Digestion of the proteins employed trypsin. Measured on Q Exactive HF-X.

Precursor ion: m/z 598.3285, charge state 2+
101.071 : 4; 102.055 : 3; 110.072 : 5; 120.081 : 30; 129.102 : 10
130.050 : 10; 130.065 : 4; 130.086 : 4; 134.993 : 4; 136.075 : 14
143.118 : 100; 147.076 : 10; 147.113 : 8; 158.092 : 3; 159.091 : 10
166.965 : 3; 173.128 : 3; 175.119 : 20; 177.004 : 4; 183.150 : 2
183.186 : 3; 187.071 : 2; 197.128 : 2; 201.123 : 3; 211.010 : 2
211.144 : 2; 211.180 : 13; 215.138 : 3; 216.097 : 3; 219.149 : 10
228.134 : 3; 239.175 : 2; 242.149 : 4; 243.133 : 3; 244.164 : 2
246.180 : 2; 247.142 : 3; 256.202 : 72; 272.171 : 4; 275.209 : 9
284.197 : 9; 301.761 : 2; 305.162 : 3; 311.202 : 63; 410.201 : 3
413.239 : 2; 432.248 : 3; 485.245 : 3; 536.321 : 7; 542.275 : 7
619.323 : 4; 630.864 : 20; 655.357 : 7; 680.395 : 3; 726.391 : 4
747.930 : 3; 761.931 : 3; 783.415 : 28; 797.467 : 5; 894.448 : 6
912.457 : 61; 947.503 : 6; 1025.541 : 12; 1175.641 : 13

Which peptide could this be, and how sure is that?
(+57.02)-LIEGALGYFR
Match confidence: 85%

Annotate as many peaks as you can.
* 143.118 = a1
* 256.202 = a2
* 912.457 = y8
* 120.081 = immonium F
* 783.415 = y7
* 175.119 = y1
* 136.075 = immonium Y
* 1025.541 = y9
* 284.197 = b2
* 542.275 = y4
* 655.357 = y5
* 894.448 = y8-H2O
* 726.391 = y6
* 242.149 = internal GAL
* 305.162 = y2-NH3
* 485.245 = y3
* 243.133 = internal IE
* 102.055 = immonium E
* 158.092 = y1-NH3
* 215.138 = internal IE-CO
* 187.071 = internal EG
* 413.239 = b3

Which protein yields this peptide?
Phragmoplastin DRP1E (DRP1E, Q9FNX5), residues 416 to 425 (not unique: other genes encoding it, 2).